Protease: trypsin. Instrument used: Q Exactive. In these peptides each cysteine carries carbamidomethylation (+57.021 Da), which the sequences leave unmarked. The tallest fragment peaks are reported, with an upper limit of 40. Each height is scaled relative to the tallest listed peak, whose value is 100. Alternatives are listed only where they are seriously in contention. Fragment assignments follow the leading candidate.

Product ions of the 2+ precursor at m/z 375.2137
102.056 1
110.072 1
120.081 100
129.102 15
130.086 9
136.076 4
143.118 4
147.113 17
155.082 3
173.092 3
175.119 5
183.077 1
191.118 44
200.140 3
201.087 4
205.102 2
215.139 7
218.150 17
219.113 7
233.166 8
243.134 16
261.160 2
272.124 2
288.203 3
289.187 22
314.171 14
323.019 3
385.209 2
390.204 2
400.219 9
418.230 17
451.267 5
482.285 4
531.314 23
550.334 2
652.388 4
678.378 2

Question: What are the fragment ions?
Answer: 102.056 E immonium, 120.081 F immonium, 129.102 y1-H2O, 130.086 y1-NH3, 147.113 y1, 173.092 int. EA-CO, 183.077 int. EA-H2O, 191.118 a2, 200.140 y2-H2O, 201.087 int. EA, 215.139 int. IE-CO, 218.150 y2, 219.113 b2, 233.166 int. FI-CO, 243.134 int. IE, 261.160 int. FI, 272.124 int. EAA, 289.187 y3, 314.171 int. IEA, 385.209 int. IEAA, 390.204 int. FIE, 400.219 y4-H2O, 418.230 y4, 531.314 y5, 678.378 y6

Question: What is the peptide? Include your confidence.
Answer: AFIEAAK
Posterior probability: 99%